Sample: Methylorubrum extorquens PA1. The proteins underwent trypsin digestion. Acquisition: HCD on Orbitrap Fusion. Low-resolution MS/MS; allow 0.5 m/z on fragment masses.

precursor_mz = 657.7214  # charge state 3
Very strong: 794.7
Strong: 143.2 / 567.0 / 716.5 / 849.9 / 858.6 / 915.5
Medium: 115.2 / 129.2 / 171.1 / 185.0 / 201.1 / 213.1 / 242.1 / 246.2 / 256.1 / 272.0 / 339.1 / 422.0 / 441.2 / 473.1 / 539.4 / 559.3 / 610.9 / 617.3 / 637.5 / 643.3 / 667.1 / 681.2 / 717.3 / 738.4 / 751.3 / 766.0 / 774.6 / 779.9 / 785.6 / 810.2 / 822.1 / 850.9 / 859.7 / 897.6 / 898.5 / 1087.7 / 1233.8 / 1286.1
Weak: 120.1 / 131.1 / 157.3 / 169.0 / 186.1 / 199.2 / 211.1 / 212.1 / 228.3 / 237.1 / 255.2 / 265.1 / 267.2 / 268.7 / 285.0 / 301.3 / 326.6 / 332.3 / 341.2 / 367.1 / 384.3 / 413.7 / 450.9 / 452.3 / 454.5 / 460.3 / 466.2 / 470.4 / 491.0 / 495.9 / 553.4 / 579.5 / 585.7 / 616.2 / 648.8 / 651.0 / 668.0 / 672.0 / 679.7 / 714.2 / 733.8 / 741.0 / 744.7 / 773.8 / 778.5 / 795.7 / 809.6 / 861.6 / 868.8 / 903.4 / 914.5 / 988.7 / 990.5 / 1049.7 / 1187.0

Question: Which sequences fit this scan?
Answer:
* [Carbamyl]-VLQGVVVSDKTDKTIVVK (fairly high, 85%)

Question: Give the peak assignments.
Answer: 246.2 -> y2+; 1233.8 -> y11+; 667.1 -> y12++; 716.5 -> y13++; 766.0 -> y14++; 794.7 -> y15++; 858.6 -> y16++; 915.5 -> y17++; 143.2 -> b1+; 256.1 -> b2+; 384.3 -> b3+; 441.2 -> b4+; 738.4 -> b7+; 643.3 -> b12++; 567.0 -> y16-H2O+++; 115.2 -> a1+; 849.9 -> y16-H2O++ or y16-NH3++

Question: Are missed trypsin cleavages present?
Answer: Yes; the enzyme missed 2, after K10 and K13.

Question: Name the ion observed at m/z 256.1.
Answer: Assignment for m/z 256.1: b2+, i.e. the first 2 residues (VL), charge 1+.